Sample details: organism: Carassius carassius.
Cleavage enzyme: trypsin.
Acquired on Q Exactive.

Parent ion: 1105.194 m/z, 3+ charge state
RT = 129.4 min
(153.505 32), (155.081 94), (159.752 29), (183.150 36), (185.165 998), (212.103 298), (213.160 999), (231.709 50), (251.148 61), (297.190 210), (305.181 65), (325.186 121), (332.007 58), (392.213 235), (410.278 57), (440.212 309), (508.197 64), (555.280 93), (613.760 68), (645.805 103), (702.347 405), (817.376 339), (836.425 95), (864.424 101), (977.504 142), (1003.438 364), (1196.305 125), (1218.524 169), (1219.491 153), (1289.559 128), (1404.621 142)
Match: LVLPGGIDTSVHLNESFMNANTADDFYSGTK - 0.90
Modifications: none; Molecular formula: C145H221N37O50S; Order taken from the database: L1-V2, L3-N19, N21-T22, A23-D24, G29-K31
Annotation:
(153.505 32) ?, (155.081 94) internal PG, (159.752 29) ?, (183.150 36) ?, (185.165 998) a2, (212.103 298) internal PGG, (213.160 999) b2, (231.709 50) ?, (251.148 61) internal HL, (297.190 210) ?, (305.181 65) y3, (325.186 121) internal LPGG, (332.007 58) ?, (392.213 235) y4, (410.278 57) ?, (440.212 309) internal PGGID, (508.197 64) ?, (555.280 93) y5, (613.760 68) ?, (645.805 103) ?, (702.347 405) y6, (817.376 339) y7, (836.425 95) ?, (864.424 101) ?, (977.504 142) ?, (1003.438 364) y9, (1196.305 125) ?, (1218.524 169) y11, (1219.491 153) ?, (1289.559 128) y12, (1404.621 142) ?